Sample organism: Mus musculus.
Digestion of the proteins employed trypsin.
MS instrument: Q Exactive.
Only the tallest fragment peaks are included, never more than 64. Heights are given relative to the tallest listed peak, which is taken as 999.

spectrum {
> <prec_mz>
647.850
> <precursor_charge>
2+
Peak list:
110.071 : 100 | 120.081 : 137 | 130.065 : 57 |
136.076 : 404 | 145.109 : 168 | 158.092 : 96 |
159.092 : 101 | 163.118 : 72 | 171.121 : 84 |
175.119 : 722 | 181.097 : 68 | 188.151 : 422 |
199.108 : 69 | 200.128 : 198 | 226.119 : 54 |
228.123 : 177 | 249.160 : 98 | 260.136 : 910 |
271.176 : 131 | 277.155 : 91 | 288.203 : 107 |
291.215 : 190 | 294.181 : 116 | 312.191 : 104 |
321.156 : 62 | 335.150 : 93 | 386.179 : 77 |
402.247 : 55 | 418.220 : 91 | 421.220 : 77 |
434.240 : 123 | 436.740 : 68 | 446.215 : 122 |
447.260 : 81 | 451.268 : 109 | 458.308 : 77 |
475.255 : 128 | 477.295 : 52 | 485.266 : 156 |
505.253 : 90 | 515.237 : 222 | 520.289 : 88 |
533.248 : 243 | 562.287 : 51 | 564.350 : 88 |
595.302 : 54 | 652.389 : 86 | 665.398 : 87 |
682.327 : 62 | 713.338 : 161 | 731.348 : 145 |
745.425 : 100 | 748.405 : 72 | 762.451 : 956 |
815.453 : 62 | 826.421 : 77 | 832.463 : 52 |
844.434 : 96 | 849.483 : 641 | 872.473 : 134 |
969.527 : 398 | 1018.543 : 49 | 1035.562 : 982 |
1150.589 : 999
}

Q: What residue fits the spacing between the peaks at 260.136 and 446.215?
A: The difference is 186.079, which corresponds to tryptophan (W), residue mass 186.079.

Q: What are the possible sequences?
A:
- (itraq4)-DWSPTLYIR - 0.99

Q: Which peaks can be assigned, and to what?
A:
y8: 1035.562
y6: 762.451
b1: 260.136
y1: 175.119
y7: 849.483
imm. Y: 136.076
b3: 533.248
b3-18: 515.237
whole tag: 145.109
b5-18: 713.338
b5: 731.348
y2-17: 271.176
internal-PTLY: 475.255
y3-17: 434.240
b2: 446.215
internal-PTL-18: 294.181
y3: 451.268
y2: 288.203
internal-PTL: 312.191
imm. W: 159.092
y6-17: 745.425
internal-LY-28: 249.160
y1-17: 158.092
b6: 844.434
internal-LY: 277.155
a2: 418.220
a3: 505.253
y4: 564.350
y5: 665.398
b6-18: 826.421
internal-PT: 199.108
internal-PT-18: 181.097
y7-17: 832.463
y8-17: 1018.543

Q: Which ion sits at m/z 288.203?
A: The peak at m/z 288.203 is assigned to y2, which represents the last 2 residues (IR), charge 1+.

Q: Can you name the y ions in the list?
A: y1, y2, y3, y4, y5, y6, y7 and y8.